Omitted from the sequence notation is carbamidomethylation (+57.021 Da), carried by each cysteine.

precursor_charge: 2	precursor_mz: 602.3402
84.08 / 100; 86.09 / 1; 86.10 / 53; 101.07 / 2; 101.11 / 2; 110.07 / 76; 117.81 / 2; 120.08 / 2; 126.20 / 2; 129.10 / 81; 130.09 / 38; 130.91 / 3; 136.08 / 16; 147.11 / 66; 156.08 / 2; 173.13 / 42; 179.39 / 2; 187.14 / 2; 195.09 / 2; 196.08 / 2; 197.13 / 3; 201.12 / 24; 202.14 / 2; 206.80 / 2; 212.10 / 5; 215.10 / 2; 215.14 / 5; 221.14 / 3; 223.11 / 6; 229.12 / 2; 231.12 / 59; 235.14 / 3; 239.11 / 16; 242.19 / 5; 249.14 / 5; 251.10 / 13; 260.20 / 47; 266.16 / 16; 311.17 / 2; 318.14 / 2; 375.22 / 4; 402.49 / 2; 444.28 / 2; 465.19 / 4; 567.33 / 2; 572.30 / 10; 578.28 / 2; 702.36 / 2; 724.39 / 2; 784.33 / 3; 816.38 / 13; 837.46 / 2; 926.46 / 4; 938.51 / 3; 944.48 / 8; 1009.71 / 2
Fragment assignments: imm K-NH3 (84.08), y1-H2O (129.10), imm H (110.07), y1 (147.11), imm L/I (86.10), y2 (260.20), int LS-CO (173.13), y1-NH3 (130.09), int LS (201.12), int HT (239.11), imm Y (136.08), b2 (266.16), int SY (251.10), b8 (944.48), int SY-CO (223.11), int TL (215.14), b2-NH3 (249.14), y2-H2O (242.19), y3 (375.22), b8-H2O (926.46), int TL-H2O (197.13), y8 (938.51), y6 (724.39), int TL-CO (187.14), int DI (229.12), y7 (837.46), int VD (215.10), b5 (567.33), a1 (101.11)
Hits:
  KHTLSYVDIK | firm
Formula: C55H90N14O16
Theoretical neutral mass: 1202.6659 Da
Mass error: -0.1 ppm
Share of listed intensity explained: 83%
Backbone bonds with an ion: 7 of 9
Protein: Succinate dehydrogenase [ubiquinone] flavoprotein subunit, mitochondrial (Sdha, Q8K2B3)
Protein's organism: Mus musculus
Neutral mass: 1202.666 Da

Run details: The material is from Mus musculus. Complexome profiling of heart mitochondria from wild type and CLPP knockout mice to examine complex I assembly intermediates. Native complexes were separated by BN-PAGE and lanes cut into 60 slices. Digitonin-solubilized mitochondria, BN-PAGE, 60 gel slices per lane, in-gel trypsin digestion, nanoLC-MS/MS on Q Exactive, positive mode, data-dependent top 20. Conditions of this sample: material: heart mitochondria; extract: digitonin, BN-PAGE gel slices. Proteolysis was carried out with trypsin. The instrument used was Q Exactive. Fragment m/z values are singly charged equivalents where a charge could be assigned, and as recorded otherwise.